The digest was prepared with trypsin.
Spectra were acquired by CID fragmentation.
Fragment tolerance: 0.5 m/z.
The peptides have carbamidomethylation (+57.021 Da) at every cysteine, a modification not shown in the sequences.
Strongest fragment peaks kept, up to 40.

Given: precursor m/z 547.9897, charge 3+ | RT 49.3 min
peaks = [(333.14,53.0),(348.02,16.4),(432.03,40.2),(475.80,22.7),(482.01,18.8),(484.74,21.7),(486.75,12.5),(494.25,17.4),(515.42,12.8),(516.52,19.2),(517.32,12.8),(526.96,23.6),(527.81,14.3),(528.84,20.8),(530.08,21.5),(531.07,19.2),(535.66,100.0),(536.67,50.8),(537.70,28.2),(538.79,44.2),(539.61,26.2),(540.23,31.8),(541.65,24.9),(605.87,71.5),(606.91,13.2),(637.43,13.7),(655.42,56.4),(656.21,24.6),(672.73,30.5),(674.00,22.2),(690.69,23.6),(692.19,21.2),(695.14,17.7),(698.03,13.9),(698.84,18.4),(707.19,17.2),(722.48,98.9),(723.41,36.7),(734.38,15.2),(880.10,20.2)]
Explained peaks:
ion	m/z
y3	333.14
y4	432.03
y12++	637.43
y13++	672.73
y14++	722.48
y14+++	482.01
b10++	484.74
b12++	605.87
b13++	655.42
b14++	690.69
b15++	734.38
b11-H2O++	540.23
Match: VVVASVGDKLEIVASR
Confidence in the match: 99%
Competing matches: nothing close
PTMs: none
Formula: C72H128N20O23
Calculated mass: 1640.9461 Da
Explained intensity: 41%
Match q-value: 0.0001
Order not fixed by the main ion series: S5-L10, E11-I12